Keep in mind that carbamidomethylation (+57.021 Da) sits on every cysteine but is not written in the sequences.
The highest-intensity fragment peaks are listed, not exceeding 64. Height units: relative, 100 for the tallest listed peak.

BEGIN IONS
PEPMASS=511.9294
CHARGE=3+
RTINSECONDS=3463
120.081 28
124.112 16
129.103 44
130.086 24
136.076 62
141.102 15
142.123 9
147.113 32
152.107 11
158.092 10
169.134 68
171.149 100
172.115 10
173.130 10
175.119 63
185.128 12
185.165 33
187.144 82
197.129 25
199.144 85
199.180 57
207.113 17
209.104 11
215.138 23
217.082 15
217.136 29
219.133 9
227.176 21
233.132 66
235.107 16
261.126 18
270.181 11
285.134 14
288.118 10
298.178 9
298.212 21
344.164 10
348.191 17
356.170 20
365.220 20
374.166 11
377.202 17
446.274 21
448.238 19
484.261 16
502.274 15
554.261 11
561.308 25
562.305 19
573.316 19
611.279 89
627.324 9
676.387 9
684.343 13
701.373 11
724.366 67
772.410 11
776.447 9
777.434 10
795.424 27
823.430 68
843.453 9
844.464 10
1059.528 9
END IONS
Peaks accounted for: 147.113 is y1 +K | 365.220 is y3 +FA | 502.274 is y4 +H | 573.316 is y5 +A | 701.373 is y6 +Q | 772.410 is y7 +A | 843.453 is y8 +A | 1059.528 is y10 +TD | 261.126 is b2 +M(+15.99)I | 129.103 is y1-H2O | 130.086 is y1-NH3 | 348.191 is y3-NH3 | 684.343 is y6-NH3 | 197.129 is b2-CH4SO | 298.178 is b3-CH4SO | 344.164 is b3-H2O | 233.132 is a2 | 120.081 is Imm-F | 844.464 is y8 isotope
Best candidate: M(+15.99)ITITDAAQAHFAK
P(correct): 0.99
Modified residues: oxidation on M1
Chemical formula: C67H108N18O21S
Error: +0.4 ppm
Matched intensity: 23%
Backbone bonds with an ion: 9 of 13
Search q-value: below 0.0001
Protein: Fe/S biogenesis protein NfuA (nfuA, B4EZM8)
Location: 1-14
Taxon: Proteus mirabilis
Measured neutral mass: 1532.766 Da
Stretches of unproven order: M1-I2, T3-I4, T5-D6, F12-A13

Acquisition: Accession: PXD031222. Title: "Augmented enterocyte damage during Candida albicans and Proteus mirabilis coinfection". Species listed for the study: Candida albicans and Proteus mirabilis HI4320. Experimental condition: strain: HI4320; medium: KBM cell culture medium; treatment: none (unconditioned medium); time: 5 h. Protease: trypsin. The measurements were made on Q Exactive HF.